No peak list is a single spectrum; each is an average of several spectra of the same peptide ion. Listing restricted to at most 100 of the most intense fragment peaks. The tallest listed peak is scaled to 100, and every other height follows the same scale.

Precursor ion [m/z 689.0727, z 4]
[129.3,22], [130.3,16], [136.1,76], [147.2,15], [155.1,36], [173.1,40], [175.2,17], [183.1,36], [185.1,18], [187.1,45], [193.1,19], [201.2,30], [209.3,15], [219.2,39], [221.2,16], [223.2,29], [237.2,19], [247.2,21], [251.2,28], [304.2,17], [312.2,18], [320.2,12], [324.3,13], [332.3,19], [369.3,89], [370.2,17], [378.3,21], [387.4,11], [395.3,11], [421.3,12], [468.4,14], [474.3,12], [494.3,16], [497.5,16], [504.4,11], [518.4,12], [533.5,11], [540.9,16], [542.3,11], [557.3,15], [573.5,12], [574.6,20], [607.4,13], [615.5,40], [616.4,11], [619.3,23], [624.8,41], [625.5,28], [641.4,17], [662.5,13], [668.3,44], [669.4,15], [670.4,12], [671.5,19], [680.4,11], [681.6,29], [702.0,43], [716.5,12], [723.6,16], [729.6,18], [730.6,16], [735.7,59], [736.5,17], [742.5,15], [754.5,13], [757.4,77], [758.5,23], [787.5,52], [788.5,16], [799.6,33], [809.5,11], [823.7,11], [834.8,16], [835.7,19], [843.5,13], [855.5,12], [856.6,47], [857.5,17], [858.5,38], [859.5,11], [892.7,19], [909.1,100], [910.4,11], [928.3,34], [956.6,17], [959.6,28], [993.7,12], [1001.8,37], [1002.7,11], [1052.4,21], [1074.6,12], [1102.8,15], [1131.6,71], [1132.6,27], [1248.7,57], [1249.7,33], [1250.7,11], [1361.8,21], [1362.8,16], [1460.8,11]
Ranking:
  EAEGYTTFADAHVLPASHVSYESGSK 99%
Elemental formula: C121H177N31O43 | Explained intensity: 46% | Order taken from the database: E1-A2, E3-G4, P15-A16, S20-E22, S23-S25
Fragment annotation: {"147.2": "y_1", "378.3": "y_4", "757.4": "y_7", "856.6": "y_8", "993.7": "y_9", "497.5": "y_9^2+", "540.9": "y_10^2+", "1248.7": "y_12", "624.8": "y_12^2+", "1361.8": "y_13", "681.6": "y_13^2+", "1460.8": "y_14", "799.6": "y_15^2+", "557.3": "y_16^3+", "892.7": "y_17^2+", "928.3": "y_18^2+", "619.3": "y_18^3+", "1001.8": "y_19^2+", "668.3": "y_19^3+", "1052.4": "y_20^2+", "702.0": "y_20^3+", "1102.8": "y_21^2+", "735.7": "y_21^3+", "201.2": "b_2", "387.4": "b_4", "183.1": "b_2-18", "312.2": "b_3-18", "369.3": "b_4-18", "173.1": "a_2", "136.1": "imm. Y", "370.2": "b_4-18 M+1", "758.5": "y_7 M+1", "857.5": "y_8 M+1", "1249.7": "y_12 M+1", "1362.8": "y_13 M+1"}

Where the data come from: Origin (species): Zea mays. Fragmentation was done with HCD. Fragment m/z values are accurate only to about 0.5.